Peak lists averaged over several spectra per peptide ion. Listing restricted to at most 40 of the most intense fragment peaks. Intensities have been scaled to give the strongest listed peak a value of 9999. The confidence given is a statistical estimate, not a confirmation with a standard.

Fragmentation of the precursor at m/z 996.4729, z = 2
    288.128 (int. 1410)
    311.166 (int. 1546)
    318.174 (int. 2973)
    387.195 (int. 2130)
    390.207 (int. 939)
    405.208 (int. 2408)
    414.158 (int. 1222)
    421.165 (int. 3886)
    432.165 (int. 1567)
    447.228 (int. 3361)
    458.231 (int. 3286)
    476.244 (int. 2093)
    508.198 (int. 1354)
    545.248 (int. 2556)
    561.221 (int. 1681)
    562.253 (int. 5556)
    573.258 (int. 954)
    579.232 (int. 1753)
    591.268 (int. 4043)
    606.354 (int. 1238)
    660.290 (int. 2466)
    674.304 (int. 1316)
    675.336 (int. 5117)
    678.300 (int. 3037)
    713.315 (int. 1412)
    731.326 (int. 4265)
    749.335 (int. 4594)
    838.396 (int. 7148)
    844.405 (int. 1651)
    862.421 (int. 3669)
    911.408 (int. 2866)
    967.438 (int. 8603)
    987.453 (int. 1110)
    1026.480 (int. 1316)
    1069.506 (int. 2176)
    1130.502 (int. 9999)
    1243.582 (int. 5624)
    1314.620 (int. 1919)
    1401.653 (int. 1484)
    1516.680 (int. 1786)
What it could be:
- AVFSADSALYEYLDGGWK (confidence 99%)
Modifications: none | Molecular formula: C93H130N20O29 | Theoretical neutral mass: 1990.9313 Da | Bond coverage: 14 of 17 | Order not shown by the fragments: A1-V2, G16-K18
Fragment ions: y3 at 390.207, y4 at 447.228, y5 at 562.253, y6 at 675.336, y7 at 838.396, y8 at 967.438, y9 at 1130.502, y10 at 1243.582, y11 at 1314.620, y12 at 1401.653, y13 at 1516.680, y16(2+) at 911.408, b3 at 318.174, b4 at 405.208, b5 at 476.244, b6 at 591.268, b7 at 678.300, b8 at 749.335, b9 at 862.421, b4-H2O at 387.195, b5-H2O at 458.231, b6-H2O at 573.258, b7-H2O at 660.290, b8-H2O at 731.326, b9-H2O at 844.405, p-H2O(2+) at 987.453, int. FSAD at 421.165

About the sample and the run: The sample analysed here came from Zea mays. Fragmentation was done with CID.